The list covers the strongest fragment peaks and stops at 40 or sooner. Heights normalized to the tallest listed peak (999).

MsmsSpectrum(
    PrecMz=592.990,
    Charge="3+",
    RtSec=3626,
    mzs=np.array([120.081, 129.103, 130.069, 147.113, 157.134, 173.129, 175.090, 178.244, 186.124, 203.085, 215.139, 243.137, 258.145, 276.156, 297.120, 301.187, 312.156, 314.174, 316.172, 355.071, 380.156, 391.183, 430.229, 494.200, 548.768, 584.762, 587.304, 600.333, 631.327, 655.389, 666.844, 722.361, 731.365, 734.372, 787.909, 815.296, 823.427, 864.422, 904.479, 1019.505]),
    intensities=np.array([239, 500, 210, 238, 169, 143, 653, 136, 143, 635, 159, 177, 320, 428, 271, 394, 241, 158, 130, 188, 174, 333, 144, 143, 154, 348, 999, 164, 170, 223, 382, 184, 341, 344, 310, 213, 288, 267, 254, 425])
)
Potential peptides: {"VHLGQEAEITVDALPGK": "90%"}
Modifications: none
Calculated monoisotopic mass: 1775.9418 Da
Intensity explained: 24%
Residues the ladder does not order: V1-E8, I9-V11, D12-L14, P15-G16
Labelled peaks: 147.113 (y1), 301.187 (y3), 600.333 (y6), 864.422 (b8), 129.103 (y1-H2O), 186.124 (y2-H2O), 587.304 (precursor-NH3^3)

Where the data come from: Origin (species): Moorella thermoacetica ATCC 39073. Cleavage enzyme: trypsin. Fragmentation: HCD; instrument: Orbitrap Fusion Lumos.